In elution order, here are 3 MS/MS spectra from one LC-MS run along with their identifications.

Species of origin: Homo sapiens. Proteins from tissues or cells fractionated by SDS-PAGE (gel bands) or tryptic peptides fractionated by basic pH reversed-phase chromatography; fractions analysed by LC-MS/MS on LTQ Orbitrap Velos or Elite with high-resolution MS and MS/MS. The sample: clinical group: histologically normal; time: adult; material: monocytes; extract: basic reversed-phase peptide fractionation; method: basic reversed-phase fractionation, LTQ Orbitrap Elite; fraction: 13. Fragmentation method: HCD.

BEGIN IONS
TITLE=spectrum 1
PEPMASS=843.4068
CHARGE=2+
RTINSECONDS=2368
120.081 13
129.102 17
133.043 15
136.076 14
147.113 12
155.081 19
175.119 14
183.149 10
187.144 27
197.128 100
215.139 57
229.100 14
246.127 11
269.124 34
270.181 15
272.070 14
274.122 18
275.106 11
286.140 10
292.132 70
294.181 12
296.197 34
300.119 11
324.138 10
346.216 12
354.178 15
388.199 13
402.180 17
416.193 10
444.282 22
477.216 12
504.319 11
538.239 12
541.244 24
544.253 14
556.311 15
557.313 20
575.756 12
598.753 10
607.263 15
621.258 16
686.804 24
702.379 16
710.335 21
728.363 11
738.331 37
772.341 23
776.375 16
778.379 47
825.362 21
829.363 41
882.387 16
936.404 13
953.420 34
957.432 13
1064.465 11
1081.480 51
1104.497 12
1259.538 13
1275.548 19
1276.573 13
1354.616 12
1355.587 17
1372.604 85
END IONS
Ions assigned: 197.128 b2-H2O, 1372.604 y13, 292.132 y2, 215.139 b2, 829.363 y8, 296.197 b3-H2O, 269.124 internal-PGN, 187.144 a2, 686.804 y13 2+, 772.341 y7, 1275.548 y12, 274.122 y2-H2O, 402.180 y3-H2O, 1355.587 y13-NH3, 133.043 imm. C(cam), 544.253 internal-PGNFQ, 120.081 imm. F, 1104.497 y10, 416.193 internal-PGNF
Proposed peptide: ITVPGNFQGHSGAQC(cam)I (99%)
Formula: C72H112N22O23S | Precursor error: -0.1 ppm | Share of listed intensity explained: 46% | Observed mass: 1684.799 Da

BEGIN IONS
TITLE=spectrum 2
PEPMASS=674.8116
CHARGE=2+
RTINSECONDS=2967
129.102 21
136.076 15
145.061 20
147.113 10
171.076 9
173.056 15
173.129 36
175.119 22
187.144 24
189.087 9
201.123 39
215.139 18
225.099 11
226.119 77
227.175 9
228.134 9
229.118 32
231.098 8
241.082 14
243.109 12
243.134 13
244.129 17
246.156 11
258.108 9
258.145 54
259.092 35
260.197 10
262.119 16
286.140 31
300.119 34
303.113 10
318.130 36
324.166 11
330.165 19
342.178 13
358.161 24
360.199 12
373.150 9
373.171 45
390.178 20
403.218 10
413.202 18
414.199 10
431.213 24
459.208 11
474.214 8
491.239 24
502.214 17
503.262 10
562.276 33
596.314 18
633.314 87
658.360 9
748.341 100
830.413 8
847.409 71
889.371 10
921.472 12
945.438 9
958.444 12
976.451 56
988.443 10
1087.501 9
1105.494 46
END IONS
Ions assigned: 748.341 y7, 633.314 y6, 226.119 b2-H2O, 847.409 y8, 976.451 y9, 1105.494 y10, 373.171 b3, 201.123 internal-VE-CO, 259.092 internal-EE, 562.276 y5, 229.118 internal-VE, 286.140 internal-VDA, 358.161 internal-VEE, 491.239 y4, 175.119 y1, 145.061 b1, 502.214 b4, 244.129 b2, 241.082 internal-EE-H2O, 360.199 y3, 958.444 y9-H2O, 246.156 y2, 258.108 internal-DAA, 231.098 internal-EE-CO, 474.214 y4-NH3
Proposed peptide: (carb)-TVEEVDAAMNAR (99%)
Formula: C53H89N17O22S | Precursor error: -0.2 ppm | Share of listed intensity explained: 58% | Observed mass: 1347.609 Da

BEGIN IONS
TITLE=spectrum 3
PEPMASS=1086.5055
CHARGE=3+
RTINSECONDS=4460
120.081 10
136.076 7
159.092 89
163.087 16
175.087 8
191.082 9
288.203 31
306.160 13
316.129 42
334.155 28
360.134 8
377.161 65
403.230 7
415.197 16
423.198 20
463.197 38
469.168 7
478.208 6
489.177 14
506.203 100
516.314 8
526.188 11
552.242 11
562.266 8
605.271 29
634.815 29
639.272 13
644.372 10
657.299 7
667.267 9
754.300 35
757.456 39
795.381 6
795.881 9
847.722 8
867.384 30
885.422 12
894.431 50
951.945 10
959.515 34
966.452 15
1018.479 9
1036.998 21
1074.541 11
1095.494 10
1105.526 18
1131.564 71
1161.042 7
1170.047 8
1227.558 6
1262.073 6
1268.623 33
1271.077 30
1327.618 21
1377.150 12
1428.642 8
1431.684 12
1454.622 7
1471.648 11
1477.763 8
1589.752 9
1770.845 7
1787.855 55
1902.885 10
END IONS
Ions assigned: 159.092 imm. W, 1131.564 y10, 1787.855 y16, 894.431 y16 2+, 316.129 internal-WE, 757.456 y6, 959.515 y8, 1268.623 y11, 288.203 y2, 1271.077 y23 2+, 634.815 y11 2+, 1327.618 y24 2+, 1036.998 y19 2+, 423.198 internal-HGID, 1105.526 y20 2+, 415.197 internal-WEV, 885.422 y16-H2O 2+, 1431.684 y12, 1377.150 y25 2+, 1074.541 y9, 951.945 y17 2+, 1902.885 y17, 644.372 y5, 120.081 imm. F, 1589.752 y14, 795.881 y14 2+ isotope, 516.314 y4, 1170.047 y21 2+, 136.076 imm. Y, 403.230 y3, 1161.042 y21-H2O 2+, 469.168 internal-SDEH, 657.299 internal-PTGTYH, 795.381 y14 2+, 1227.558 y22 2+, 1262.073 y23-H2O 2+
Proposed peptide: (ac)-FWEVISDEHGIDPTGTYHGDSDLQLDRI (99%)
Formula: C144H209N37O50 | Precursor error: -0.1 ppm | Share of listed intensity explained: 59% | Observed mass: 3256.495 Da